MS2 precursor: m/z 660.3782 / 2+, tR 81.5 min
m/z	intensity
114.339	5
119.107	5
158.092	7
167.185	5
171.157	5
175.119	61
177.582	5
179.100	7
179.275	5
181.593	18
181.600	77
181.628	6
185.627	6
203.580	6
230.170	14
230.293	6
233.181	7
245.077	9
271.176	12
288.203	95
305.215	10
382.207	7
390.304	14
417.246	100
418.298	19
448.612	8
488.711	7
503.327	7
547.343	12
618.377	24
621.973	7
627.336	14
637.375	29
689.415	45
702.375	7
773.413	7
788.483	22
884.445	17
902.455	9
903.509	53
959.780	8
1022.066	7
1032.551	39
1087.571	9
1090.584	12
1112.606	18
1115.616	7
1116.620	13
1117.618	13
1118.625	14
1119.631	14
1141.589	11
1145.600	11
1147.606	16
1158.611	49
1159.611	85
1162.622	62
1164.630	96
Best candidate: [TMTpro]-LT[Formyl]AAVDELR
Conf.: 0.90
Share of listed intensity explained: 44%
Source protein: Peroxisomal trans-2-enoyl-CoA reductase (Pecr, Q99MZ7)
Species: Mus musculus
Neutral mass: 1318.742 Da
Stretches of unproven order: none
Peak labels:
ion	m/z
y1	175.119
y2	288.203
y3	417.246
y6	702.375
y7	773.413
y8	902.455
b1	418.298
b2	547.343
b3	618.377
b4	689.415
b5	788.483
b6	903.509
b7	1032.551
y1-NH3	158.092
y2-NH3	271.176
y8-H2O	884.445
a1	390.304
int. DE	245.077
whole tag	305.215

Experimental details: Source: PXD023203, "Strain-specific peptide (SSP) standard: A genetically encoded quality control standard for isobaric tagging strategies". The specimen is from Mus musculus. Mouse liver proteins digested with trypsin, peptides labelled with TMTpro 16-plex, pooled 1:1 across channels, C18 SPE; Orbitrap Eclipse LC-MS with hrMS2, SPS-MS3 or RTS-MS3 acquisition, with or without FAIMS. Experimental condition: material: liver; mixed channels: liver from 8 mouse strains (129S1/SvImJ, A/J, C57BL/6J, CAST/EiJ, NOD/ShiLtJ, NZO/HlLtJ, PWK/PhJ, WSB/EiJ). Digestion: trypsin. The measurements used Orbitrap Eclipse as the mass spectrometer and HCD for fragmentation.